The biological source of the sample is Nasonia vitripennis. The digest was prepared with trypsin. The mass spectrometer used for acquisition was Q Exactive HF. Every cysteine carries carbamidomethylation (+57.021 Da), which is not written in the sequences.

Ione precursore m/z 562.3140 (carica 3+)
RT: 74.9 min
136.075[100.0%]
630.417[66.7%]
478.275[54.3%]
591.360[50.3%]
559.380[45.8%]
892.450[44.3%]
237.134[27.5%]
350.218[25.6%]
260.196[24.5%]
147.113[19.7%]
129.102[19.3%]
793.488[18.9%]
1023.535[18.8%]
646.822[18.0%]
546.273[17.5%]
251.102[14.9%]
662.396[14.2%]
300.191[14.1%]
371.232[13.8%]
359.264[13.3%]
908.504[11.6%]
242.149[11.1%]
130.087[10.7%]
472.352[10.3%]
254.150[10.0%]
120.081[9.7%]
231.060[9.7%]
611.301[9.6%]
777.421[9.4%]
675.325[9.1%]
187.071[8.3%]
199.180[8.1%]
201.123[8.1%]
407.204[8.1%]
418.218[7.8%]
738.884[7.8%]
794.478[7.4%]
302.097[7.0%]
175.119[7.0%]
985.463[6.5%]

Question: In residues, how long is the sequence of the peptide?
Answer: The peptide is 15 residues long.

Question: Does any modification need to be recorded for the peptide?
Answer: No reportable modification.

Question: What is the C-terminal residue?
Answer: Residue: lysine (K).

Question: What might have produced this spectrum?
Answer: {"VHLQLADDYASLVIK": "99%"}

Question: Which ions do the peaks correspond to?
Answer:
129.102 → y1-H2O
130.087 → y1-NH3
136.075 → immonium Y
147.113 → y1
187.071 → int(AD)
201.123 → int(SL)
231.060 → int(DD)
237.134 → b2
242.149 → int(LQ)
260.196 → y2
300.191 → int(SLV)
302.097 → int(ADD)
350.218 → b3
359.264 → y3
472.352 → y4
478.275 → b4
559.380 → y5
591.360 → b5
630.417 → y6
662.396 → b6
777.421 → b7
892.450 → b8
908.504 → y8
1023.535 → y9

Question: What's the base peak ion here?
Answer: The peak at m/z 136.075 is the ion immonium Y, which here means the immonium ion of tyrosine.